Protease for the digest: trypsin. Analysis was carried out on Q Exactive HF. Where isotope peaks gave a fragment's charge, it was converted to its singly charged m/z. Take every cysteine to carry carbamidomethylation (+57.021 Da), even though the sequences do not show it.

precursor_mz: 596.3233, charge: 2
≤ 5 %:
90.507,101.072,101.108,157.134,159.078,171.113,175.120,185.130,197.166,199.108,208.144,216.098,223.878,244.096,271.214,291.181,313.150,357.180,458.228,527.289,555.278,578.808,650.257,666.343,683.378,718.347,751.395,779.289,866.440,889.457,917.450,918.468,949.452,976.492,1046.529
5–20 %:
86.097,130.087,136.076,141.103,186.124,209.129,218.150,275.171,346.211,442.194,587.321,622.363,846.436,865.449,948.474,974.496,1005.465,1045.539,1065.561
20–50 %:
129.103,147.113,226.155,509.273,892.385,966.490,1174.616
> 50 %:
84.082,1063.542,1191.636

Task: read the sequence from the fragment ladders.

With m/z 596.3233 and charge 2+, the precursor has a neutral mass of 1190.632 Da.

Beginning at water plus a proton (19.018), read the y ions from the C-terminus:
y1 147.113: +128.095 = K
y2 218.150: +71.037 = A
y3 275.171: +57.021 = G
y4 346.211: +71.040 = A
y5 509.273: +163.062 = Y
y6 622.363: +113.090 = L/I
y7 751.395: +129.032 = E
y8 865.449: +114.054 = N
y9 966.490: +101.041 = T
y10 1063.542: +97.052 = P
Step from the final y ion to the whole peptide (MH+): 128.10 = K

b ladder, read from the N-terminal end, beginning with a proton (1.007):
b2 226.155: +225.148 = a mass that would fit K + P
b ion 683.378: +457.223 = a gap of unknown composition
b ion 846.436: +163.058 = Y
b ion 974.496: +128.060 = a mass that would fit Q, or A + G
b ion 1045.539: +71.043 = A
(MH+ - H2O) less the final b ion: 128.09 = K

The peptide assignment is KPTNELYAGAK, for which the calculated mass is 1190.630 Da. The ladders do not distinguish L from I.

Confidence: 99%
Assignments:
147.11 y1 +K
218.15 y2 +A
275.17 y3 +G
346.21 y4 +A
509.27 y5 +Y
622.36 y6 +L
751.40 y7 +E
865.45 y8 +N
966.49 y9 +T
1063.54 y10 +P
226.16 b2 +KP
683.38 b6
846.44 b7 +Y
974.50 b9 +AG
1045.54 b10 +A
129.10 y1-18
130.09 y1-17
948.47 y9-18
949.45 y9-17
1046.53 y10-17
208.14 b2-18
209.13 b2-17
666.34 b6-17
101.11 a1
587.32 p-18^2
1191.64 p
171.11 int. PT-28
199.11 int. PT
216.10 int. TN
244.10 int. NE
313.15 int. PTN
357.18 int. NEL
442.19 int. PTNE
458.23 int. TNEL
555.28 int. PTNEL
718.35 int. PTNELY
84.08 immonium K-17
86.10 immonium L/I
136.08 immonium Y